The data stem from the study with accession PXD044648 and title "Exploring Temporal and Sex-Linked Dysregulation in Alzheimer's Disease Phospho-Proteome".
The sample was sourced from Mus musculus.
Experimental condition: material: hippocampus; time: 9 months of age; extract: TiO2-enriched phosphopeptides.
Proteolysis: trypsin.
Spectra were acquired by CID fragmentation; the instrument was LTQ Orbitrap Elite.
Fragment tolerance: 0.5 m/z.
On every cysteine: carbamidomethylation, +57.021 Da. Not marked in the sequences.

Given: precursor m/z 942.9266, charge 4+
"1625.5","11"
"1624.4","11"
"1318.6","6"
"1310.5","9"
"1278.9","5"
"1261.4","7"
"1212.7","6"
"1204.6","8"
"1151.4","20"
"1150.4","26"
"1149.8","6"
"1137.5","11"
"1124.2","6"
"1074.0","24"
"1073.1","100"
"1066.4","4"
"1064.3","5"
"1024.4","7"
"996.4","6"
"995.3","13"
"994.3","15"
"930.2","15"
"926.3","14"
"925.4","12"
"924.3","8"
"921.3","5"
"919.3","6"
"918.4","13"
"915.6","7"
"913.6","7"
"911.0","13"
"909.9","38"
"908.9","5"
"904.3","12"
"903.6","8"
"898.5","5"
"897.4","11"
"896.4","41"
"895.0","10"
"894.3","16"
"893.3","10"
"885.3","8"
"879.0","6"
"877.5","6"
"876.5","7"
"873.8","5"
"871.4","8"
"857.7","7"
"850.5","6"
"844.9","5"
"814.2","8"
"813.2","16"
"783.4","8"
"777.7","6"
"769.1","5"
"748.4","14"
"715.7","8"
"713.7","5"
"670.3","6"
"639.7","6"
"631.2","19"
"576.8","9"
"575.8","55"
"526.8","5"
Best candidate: EGS[Phospho]LGDELLPLGYAEPEPQEGASAGAPSPTLELAS[Phospho]R
Confidence in the match: 0.60
Close rivals: EGS[Phospho]LGDELLPLGYAEPEPQEGASAGAPS[Phospho]PTLELASR 0.25
Protein: BTB/POZ domain-containing protein KCTD12 (Kctd12, Q6WVG3) | Organism: Mus musculus | Precursor neutral mass: 3767.677 Da
Assigned peaks for the first candidate:
"1625.5","11" ?
"1624.4","11" ?
"1318.6","6" ?
"1310.5","9" b26++
"1278.9","5" ?
"1261.4","7" ?
"1212.7","6" ?
"1204.6","8" ?
"1151.4","20" y10 iso1
"1150.4","26" y10
"1149.8","6" ?
"1137.5","11" y22++
"1124.2","6" y23-H3PO4++
"1074.0","24" ?
"1073.1","100" y21++
"1066.4","4" ?
"1064.3","5" ?
"1024.4","7" ?
"996.4","6" ?
"995.3","13" ?
"994.3","15" b9
"930.2","15" ?
"926.3","14" ?
"925.4","12" b18-H3PO4++
"924.3","8" ?
"921.3","5" ?
"919.3","6" ?
"918.4","13" prec-H3PO4++++
"915.6","7" ?
"913.6","7" ?
"911.0","13" ?
"909.9","38" ?
"908.9","5" ?
"904.3","12" ?
"903.6","8" ?
"898.5","5" ?
"897.4","11" b9-H3PO4 iso1
"896.4","41" b9-H3PO4
"895.0","10" ?
"894.3","16" ?
"893.3","10" ?
"885.3","8" ?
"879.0","6" ?
"877.5","6" ?
"876.5","7" ?
"873.8","5" ?
"871.4","8" ?
"857.7","7" ?
"850.5","6" ?
"844.9","5" ?
"814.2","8" ?
"813.2","16" ?
"783.4","8" ?
"777.7","6" ?
"769.1","5" ?
"748.4","14" b14++
"715.7","8" ?
"713.7","5" ?
"670.3","6" ?
"639.7","6" y12++
"631.2","19" ?
"576.8","9" ?
"575.8","55" y10++
"526.8","5" y10-H3PO4++